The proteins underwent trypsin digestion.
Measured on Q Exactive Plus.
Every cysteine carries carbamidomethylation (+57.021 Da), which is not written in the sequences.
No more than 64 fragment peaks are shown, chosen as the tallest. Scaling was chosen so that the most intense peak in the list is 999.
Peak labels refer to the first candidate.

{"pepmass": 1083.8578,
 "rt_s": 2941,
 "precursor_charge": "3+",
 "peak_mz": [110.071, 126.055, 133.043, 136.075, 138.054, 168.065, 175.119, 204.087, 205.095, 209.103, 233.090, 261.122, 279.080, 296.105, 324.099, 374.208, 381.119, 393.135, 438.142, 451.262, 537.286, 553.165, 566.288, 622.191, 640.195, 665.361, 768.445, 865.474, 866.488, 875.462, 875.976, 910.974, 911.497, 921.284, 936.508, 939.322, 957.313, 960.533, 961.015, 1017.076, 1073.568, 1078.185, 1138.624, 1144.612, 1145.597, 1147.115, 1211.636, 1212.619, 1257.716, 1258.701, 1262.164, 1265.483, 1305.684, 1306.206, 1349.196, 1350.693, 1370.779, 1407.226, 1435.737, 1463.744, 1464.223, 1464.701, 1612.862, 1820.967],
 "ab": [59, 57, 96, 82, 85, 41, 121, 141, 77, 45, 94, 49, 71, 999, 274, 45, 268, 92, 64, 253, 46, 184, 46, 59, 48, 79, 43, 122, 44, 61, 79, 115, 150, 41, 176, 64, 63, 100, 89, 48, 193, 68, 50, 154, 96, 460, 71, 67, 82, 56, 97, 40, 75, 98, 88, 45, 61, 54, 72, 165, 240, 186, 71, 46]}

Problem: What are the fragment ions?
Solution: 110.07 = imm(H); 133.04 = a1; 136.08 = imm(Y); 175.12 = y1; 209.10 = AH internal; 261.12 = PY internal; 296.11 = a2; 324.10 = b2; 374.21 = y6-17(2+); 381.12 = b3; 393.14 = YGGD internal; 438.14 = b4; 451.26 = y3; 537.29 = y9(2+); 553.17 = b5; 566.29 = y4; 622.19 = b6-18; 640.20 = b6; 665.36 = y5; 865.47 = y7; 875.46 = y15(2+); 910.97 = y16(2+); 936.51 = y8; 939.32 = b9-18; 957.31 = b9; 960.53 = y17(2+); 1017.08 = y18(2+); 1073.57 = y9; 1078.19 = parent-17(3+); 1138.62 = y20-17(2+); 1144.61 = y10; 1147.12 = y20(2+); 1211.64 = y21(2+); 1257.72 = y11; 1262.16 = y22(2+); 1305.68 = y23(2+); 1349.20 = y24(2+); 1370.78 = y12; 1463.74 = y27(2+); 1612.86 = y14; 1820.97 = y16

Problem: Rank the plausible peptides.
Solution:
* CYGGDSSTEPYIVAHNQLLAHATVVDLYR | 0.99

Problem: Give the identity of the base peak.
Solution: m/z 296.105 = a2; the first 2 residues (CY), charge 1+, minus CO.

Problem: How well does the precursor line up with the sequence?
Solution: m/z calculated: 1083.8593. Resulting error: -1.4 ppm.

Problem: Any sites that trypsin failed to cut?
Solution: None were missed.